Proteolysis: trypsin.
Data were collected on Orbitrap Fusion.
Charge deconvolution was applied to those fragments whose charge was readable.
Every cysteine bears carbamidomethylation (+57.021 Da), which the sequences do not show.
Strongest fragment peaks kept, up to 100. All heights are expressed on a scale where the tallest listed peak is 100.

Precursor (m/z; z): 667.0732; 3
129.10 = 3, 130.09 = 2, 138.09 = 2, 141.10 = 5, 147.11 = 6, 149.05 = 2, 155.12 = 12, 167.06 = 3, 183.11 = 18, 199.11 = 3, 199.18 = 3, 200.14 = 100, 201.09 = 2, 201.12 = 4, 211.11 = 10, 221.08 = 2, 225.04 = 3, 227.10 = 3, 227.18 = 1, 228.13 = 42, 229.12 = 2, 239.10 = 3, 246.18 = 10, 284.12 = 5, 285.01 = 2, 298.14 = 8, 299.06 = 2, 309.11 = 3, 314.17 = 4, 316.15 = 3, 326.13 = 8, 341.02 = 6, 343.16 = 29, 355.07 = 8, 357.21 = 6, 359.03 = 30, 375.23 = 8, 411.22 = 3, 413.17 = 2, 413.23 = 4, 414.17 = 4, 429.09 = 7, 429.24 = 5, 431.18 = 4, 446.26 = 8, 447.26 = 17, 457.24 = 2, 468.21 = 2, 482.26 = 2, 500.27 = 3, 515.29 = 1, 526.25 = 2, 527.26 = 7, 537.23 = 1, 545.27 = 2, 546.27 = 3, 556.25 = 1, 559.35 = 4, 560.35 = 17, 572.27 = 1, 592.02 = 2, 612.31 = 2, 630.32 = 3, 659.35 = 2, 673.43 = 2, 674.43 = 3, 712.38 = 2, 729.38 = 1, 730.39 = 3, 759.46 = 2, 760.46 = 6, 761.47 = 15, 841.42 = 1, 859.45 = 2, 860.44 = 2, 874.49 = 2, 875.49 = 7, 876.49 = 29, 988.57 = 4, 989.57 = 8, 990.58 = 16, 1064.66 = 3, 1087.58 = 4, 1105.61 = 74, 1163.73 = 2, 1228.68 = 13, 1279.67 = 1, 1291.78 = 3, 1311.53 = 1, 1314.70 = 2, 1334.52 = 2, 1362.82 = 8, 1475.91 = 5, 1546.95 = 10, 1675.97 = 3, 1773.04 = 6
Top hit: LLPEALAQVPLEIRPAIR
Chance of being right: 90%
Other contenders: -
Molecular formula: C92H159N25O24; Calculated mass: 1998.1990 Da; Precursor mass error: -0.6 ppm; Bond coverage: 8 of 17; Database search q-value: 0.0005; Order taken from the database: P10-R18
Matched peaks:
199.18 → a2
227.18 → b2
1064.66 → y9
1163.73 → y10
1291.78 → y11
1362.82 → y12
1475.91 → y13
1546.95 → y14
1675.97 → y15
1773.04 → y16